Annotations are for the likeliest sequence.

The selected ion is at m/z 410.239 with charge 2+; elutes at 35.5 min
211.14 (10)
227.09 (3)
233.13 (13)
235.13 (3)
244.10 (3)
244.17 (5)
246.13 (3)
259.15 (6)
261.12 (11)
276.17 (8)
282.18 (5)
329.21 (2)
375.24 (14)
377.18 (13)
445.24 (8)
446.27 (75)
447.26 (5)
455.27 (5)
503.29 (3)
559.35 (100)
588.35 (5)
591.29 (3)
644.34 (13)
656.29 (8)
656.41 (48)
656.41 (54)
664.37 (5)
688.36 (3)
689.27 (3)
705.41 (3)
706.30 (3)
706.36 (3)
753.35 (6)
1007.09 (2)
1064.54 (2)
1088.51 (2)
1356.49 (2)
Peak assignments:
559.35 y5+
446.27 y4+
656.41 y6+
375.24 y3+
233.13 a2+
261.12 b2+
211.14 internal PL
276.17 y2+
445.24 b4+
282.18 internal PLA
Suggested sequence: YPLAVTR
Confidence: 0.99
Modifications: none
Formula: C38H62N10O10
Theoretical neutral mass: 818.4650 Da
Matched intensity: 63%
Cleavages seen: 5 of 6
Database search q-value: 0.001
Observed mass: 818.463 Da
Residues the ladder does not order: T6-R7

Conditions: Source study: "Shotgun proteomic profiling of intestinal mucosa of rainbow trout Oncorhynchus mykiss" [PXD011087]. Organism(s): Oncorhynchus mykiss. Enzyme: trypsin. These spectra were measured on TripleTOF 5600.